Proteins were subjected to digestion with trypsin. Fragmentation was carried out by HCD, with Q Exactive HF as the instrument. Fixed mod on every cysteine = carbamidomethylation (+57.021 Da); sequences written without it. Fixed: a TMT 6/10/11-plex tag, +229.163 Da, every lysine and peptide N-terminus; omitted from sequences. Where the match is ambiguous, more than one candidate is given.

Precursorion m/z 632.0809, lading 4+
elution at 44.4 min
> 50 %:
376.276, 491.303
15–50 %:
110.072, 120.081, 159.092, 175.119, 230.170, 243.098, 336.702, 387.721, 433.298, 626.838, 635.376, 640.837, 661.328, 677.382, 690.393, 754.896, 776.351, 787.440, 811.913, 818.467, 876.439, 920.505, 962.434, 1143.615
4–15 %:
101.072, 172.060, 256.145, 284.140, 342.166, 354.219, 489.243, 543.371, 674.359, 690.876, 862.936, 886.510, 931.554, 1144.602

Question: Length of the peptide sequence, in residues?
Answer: Residues: 18.

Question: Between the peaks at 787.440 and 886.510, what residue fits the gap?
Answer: That is a gap of 99.070, so it matches valine (V) (residue mass 99.068).

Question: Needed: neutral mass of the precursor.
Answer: Computed: 2524.294 Da. Method: (m/z − 1.00728) × 4.

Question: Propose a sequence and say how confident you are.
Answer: LSDELVQEHVEGGEPWDK (very high)

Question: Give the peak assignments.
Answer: [(491.303, "y2"), (376.276, "y1"), (677.382, "y3"), (876.439, "b14 2+"), (159.092, "immonium W"), (387.721, "y4 2+"), (787.440, "b5"), (640.837, "b9 2+"), (110.072, "immonium H"), (811.913, "b13 2+"), (230.170, "intact tag"), (754.896, "b11 2+"), (1143.615, "b8"), (674.359, "b4"), (886.510, "b6"), (284.140, "PW internal"), (101.072, "immonium Q"), (256.145, "PW-CO internal")]
Further peaks fit a co-eluting peptide: LVTM(ox)QIWDTAGQER, charge 3, m/z 631.66; its peaks: y1 175.119, y4 489.243, b3 543.371, y6 661.328, y7 776.351, b5 818.467, b6 931.554, y8 962.434